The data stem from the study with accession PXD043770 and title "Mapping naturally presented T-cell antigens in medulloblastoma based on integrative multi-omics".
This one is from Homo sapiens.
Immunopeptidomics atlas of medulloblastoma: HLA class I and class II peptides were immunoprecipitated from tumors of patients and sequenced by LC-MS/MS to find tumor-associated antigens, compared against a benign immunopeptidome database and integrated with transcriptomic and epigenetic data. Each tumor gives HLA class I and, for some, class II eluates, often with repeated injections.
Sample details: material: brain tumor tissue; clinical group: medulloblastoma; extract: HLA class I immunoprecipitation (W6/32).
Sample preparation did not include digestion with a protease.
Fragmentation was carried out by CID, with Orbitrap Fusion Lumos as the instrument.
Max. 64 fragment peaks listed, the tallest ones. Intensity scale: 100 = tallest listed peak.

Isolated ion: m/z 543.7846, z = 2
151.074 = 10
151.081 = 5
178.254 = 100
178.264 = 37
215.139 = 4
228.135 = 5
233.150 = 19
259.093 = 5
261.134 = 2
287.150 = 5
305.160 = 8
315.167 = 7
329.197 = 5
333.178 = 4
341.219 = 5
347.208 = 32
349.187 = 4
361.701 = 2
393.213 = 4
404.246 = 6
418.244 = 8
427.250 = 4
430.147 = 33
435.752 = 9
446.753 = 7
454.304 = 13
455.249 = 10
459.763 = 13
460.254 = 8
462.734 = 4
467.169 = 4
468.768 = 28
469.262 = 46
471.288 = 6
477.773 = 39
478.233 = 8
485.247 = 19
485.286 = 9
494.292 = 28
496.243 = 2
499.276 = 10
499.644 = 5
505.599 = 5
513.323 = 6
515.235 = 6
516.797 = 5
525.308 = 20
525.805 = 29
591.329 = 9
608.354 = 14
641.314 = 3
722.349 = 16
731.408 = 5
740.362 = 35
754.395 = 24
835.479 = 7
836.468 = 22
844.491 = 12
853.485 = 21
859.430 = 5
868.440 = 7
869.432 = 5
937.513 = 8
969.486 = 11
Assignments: 315.167 [y3-H2O], 329.197 [b3-H2O], 333.178 [y3], 347.208 [b3], 478.233 [y4-H2O], 485.247 [b8²⁺], 496.243 [y4], 591.329 [b5], 722.349 [y6-H2O], 740.362 [y6], 754.395 [b6], 868.440 [b7], 969.486 [b8]
Plausible peptides:
- KAFPFYNTV (99%)
Modified residues: none
Formula: C54H75N11O13
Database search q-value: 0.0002
Protein: Baculoviral IAP repeat-containing protein 1 (NAIP, Q13075)
Protein's organism: Homo sapiens
Neutral mass: 1085.555 Da
Residues the ladder does not order: K1-F3, P4-F5